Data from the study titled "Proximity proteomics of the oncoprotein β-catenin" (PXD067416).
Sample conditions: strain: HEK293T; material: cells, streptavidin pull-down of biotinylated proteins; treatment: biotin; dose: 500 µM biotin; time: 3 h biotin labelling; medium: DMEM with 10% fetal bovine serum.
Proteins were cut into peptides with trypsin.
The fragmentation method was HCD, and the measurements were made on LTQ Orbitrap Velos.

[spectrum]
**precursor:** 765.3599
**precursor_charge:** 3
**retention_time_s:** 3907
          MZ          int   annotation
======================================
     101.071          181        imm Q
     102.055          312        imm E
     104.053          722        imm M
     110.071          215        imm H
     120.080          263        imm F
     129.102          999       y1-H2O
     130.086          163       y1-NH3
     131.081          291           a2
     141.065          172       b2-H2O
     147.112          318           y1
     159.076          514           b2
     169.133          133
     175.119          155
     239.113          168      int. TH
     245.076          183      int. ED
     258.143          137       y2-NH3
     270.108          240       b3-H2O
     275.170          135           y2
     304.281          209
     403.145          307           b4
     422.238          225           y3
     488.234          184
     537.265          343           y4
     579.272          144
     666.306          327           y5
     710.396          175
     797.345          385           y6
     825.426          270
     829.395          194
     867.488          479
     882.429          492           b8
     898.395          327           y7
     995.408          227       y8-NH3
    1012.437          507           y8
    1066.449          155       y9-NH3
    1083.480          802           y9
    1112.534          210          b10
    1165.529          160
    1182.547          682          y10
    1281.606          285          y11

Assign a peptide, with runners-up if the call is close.
#1 ASEDLKTHMVVANTMEDFQK - fairly confident